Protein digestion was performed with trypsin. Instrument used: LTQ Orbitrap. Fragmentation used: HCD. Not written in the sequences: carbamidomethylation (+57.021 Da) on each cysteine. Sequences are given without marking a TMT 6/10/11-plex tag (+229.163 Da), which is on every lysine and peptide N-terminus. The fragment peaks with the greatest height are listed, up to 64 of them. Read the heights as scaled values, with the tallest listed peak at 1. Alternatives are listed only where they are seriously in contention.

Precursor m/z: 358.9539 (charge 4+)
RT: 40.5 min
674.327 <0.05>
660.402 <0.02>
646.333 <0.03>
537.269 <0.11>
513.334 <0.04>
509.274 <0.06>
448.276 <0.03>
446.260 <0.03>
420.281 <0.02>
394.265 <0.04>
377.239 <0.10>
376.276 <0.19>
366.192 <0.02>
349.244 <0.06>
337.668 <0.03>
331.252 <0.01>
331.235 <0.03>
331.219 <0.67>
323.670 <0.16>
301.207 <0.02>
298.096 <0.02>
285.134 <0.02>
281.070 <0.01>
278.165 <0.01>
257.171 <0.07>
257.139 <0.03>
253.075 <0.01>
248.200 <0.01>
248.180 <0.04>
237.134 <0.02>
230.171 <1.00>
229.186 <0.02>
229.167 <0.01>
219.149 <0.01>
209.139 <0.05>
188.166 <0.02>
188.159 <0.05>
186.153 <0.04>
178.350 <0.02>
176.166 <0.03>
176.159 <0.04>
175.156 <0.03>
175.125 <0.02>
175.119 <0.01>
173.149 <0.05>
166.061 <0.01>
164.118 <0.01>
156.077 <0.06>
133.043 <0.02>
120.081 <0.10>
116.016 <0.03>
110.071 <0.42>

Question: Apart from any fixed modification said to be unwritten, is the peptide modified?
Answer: No, there is none to report.

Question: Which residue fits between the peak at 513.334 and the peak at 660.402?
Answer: That is a gap of 147.068, so it matches phenylalanine (F) (residue mass 147.068).

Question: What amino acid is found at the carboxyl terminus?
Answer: Lysine (K).

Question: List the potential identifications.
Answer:
#1 FCHVFHK, 99%

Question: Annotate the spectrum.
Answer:
y1 376.28
y2 513.33
y2²⁺ 257.17
y3 660.40
b1 377.24
b2 537.27
b3 674.33
b3²⁺ 337.67
a1 349.24
a2 509.27
a3 646.33
immonium H 110.07
immonium F 120.08
immonium C(cam) 133.04
intact tag 230.17